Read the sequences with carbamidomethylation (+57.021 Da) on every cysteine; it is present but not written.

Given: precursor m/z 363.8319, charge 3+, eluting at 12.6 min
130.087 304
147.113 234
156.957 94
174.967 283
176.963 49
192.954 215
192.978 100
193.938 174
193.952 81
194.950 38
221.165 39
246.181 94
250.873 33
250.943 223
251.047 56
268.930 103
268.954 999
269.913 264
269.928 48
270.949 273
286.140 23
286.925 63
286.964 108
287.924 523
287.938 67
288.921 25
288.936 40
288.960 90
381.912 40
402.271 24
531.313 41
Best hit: M(ox)NCHEGVVK
Chance of being right: 90%
Modifications: oxidation on M1
Mass error: -0.4 ppm
Matched intensity: 15%
Protein match: Ribonuclease 4 (RNASE4, F7ATC2)
Residues: 97-105
Species: Equus caballus
Observed mass: 1088.474 Da
Order not shown by the fragments: M1-H4, G6-V7
Peaks accounted for: {"130.087": "y1-NH3", "147.113": "y1", "246.181": "y2", "402.271": "y4", "531.313": "y5"}

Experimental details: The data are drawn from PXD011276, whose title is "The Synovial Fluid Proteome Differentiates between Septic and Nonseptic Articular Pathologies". The sample was prepared from Equus caballus. Recorded for this sample: material: synovial fluid; health: healthy; collection: post mortem, abattoir; extract: ProteoMiner low-abundance protein enrichment, on-bead tryptic digest. For digestion, trypsin was used. Which instrument? Q Exactive.